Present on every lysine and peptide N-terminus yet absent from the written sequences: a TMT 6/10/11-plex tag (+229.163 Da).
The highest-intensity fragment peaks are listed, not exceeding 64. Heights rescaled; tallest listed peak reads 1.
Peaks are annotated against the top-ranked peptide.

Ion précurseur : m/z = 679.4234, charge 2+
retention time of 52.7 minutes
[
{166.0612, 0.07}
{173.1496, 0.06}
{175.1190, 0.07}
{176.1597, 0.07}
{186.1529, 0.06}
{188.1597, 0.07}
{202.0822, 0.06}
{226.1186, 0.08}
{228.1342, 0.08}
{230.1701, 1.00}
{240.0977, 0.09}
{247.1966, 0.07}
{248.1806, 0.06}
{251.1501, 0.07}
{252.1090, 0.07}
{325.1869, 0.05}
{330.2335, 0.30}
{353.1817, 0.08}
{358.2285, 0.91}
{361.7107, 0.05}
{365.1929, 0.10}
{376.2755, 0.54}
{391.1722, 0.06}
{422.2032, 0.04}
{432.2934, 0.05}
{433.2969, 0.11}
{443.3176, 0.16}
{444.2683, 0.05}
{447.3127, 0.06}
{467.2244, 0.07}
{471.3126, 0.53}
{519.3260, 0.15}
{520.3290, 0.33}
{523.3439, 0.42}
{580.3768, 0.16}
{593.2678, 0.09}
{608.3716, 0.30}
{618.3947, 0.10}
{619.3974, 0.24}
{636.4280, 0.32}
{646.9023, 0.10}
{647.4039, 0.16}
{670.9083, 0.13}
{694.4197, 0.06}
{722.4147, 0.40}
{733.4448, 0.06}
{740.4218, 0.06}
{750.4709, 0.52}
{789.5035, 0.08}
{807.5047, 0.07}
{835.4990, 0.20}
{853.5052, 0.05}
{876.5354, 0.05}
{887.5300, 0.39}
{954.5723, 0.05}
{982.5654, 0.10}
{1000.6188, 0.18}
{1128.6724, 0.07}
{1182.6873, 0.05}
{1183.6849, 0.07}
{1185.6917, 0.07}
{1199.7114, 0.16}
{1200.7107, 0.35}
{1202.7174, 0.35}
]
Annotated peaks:
internal NL	228.13
tag ion	230.17
internal LH	251.15
internal HN	252.11
a1+	330.23
b1+	358.23
b4++	361.71
internal LHN	365.19
y1+	376.28
a2+	443.32
y5++	444.27
b2+	471.31
y2+	523.34
a3+	580.38
b3+	608.37
y3-NH3+	619.40
y3+	636.43
precursor-NH3++	670.91
a4+	694.42
b4+	722.41
y4-NH3+	733.44
y4+	750.47
a5+	807.50
b5+	835.50
y5+	887.53
a6+	954.57
b6+	982.57
y6+	1000.62
Proposed peptide: QLHNLFK
Posterior probability: 99%
Modified residues: only the fixed ones; Theoretical neutral mass: 1356.8284 Da; Precursor error: +2.9 ppm; Stretches of unproven order: none

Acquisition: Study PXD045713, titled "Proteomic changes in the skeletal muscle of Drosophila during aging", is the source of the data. The sample comes from Drosophila melanogaster. Sample conditions: run type: fraction series; strain: w1118; material: thorax (skeletal muscle), male; mixed conditions: age 1 week and 8 weeks; fraction: 13. The digest was prepared with trypsin. The instrument in this experiment was Orbitrap Fusion; ions were fragmented by HCD.